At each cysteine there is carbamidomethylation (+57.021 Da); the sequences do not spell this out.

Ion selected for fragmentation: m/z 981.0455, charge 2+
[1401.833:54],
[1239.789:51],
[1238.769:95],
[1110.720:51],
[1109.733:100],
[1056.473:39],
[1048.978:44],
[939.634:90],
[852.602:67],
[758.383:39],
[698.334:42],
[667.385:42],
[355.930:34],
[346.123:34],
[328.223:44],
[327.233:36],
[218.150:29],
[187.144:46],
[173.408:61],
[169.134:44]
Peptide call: TITQ(deam)DYQ(deam)GLSPLLIGVLK
Confidence in the match: 85%
Alternatives: another sequence or form (15%)
PTMs: deamidation on Q4 and deamidation on Q7; Monoisotopic mass: 1960.0769 Da; Error: -0.2 ppm; Explained intensity: 47%; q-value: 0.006
Peak identities: y11 = 1109.733; y12 = 1238.769; y9 = 939.634; y8 = 852.602; y13 = 1401.833; a2 = 187.144; int. TQ(deam)D = 346.123

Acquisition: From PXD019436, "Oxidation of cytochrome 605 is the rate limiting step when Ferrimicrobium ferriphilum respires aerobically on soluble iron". The sample under study is from Ferrimicrobium acidiphilum DSM 19497. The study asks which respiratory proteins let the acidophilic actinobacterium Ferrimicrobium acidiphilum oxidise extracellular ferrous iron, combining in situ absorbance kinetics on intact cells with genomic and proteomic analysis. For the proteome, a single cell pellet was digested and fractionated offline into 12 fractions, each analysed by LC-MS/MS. Sample conditions: strain: DSM 19497; material: cells. Proteins were subjected to digestion with trypsin. The spectra come from Orbitrap Fusion, and fragmentation was by HCD.